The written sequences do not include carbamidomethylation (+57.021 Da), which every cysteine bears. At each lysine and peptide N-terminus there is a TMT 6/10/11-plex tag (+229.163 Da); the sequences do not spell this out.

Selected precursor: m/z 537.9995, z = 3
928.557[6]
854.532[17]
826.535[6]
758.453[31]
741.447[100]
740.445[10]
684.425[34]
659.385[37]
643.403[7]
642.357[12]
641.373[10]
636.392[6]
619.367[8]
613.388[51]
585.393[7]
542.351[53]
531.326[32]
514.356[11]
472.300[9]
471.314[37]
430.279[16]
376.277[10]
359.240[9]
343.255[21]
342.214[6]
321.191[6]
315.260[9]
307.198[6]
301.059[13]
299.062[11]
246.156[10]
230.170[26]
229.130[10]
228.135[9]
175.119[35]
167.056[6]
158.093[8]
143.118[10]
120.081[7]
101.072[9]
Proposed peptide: LQAAAGIVQTALAR
Confidence in the match: almost certain
Runners-up: none
Chemical formula: C68[13C]4H127N20[15N]O20
Error: +5.9 ppm
Protein's organism: Mus musculus
Stretches of unproven order: none
Fragment annotation:
immonium Q	101.072
y1-NH3	158.093
y1	175.119
int(VQ)	228.135
y2-NH3	229.130
intact tag	230.170
y2	246.156
a1	315.260
y6-H2O(2+)	321.191
y3-NH3	342.214
b1	343.255
y3	359.240
y4	430.279
b2	471.314
a3	514.356
y5	531.326
b3	542.351
a4	585.393
b4	613.388
y6-H2O	641.373
y6-NH3	642.357
y6	659.385
b5	684.425
y7-H2O	740.445
b6	741.447
y7	758.453
a7	826.535
b7	854.532
y9	928.557

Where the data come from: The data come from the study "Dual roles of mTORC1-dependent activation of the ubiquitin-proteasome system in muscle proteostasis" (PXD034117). The sample is from Mus musculus. Sample conditions: material: skeletal muscle. Digestion of the proteins employed trypsin. Instrument for these spectra: Q Exactive HF.